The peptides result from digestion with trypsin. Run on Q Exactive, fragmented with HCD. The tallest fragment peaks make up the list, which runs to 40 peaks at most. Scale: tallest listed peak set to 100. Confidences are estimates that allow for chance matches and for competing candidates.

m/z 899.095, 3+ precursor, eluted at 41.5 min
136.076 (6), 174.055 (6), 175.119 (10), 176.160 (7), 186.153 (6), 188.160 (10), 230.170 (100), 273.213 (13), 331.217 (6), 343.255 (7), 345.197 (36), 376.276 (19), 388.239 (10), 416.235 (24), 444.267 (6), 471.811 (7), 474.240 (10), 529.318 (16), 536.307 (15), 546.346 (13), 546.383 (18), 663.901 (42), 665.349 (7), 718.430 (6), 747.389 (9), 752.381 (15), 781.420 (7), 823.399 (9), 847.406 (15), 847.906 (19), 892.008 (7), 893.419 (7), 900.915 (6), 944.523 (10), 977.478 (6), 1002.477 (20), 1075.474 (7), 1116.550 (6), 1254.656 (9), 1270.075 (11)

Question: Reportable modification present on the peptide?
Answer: Yes, record a TMT 6/10/11-plex tag on the N-terminus, dioxidation on W4, carbamidomethylation on C17 and a TMT 6/10/11-plex tag on K18.

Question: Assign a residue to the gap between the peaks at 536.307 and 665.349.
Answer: The gap is 129.042, which matches glutamate (E), residue mass 129.043.

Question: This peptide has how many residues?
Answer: 18 residues.

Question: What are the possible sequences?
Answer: [TMT6plex]-DAIW[Dioxidation]TERPFNSDSYSEC[Carbamidomethyl]K[TMT6plex] (highly likely, 90%)

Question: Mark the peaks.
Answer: 376.28 [y1], 536.31 [y2], 665.35 [y3], 752.38 [y4], 1002.48 [y6], 345.20 [b1], 416.24 [b2], 529.32 [b3], 747.39 [b4], 977.48 [b6], 847.41 [b12++], 1075.47 [y15-NH3++], 1116.55 [b7-NH3], 388.24 [a2], 893.42 [p-NH3+++], 136.08 [Imm-Y], 230.17 [cleaved tag], 847.91 [b12++ 13C]

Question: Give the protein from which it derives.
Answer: ABI family member 3 binding protein (Abi3bp, A0A338P6S8), residues 1508 to 1525.

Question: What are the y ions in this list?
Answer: y1, y2, y3, y4 and y6.

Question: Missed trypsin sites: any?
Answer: No missed cleavages.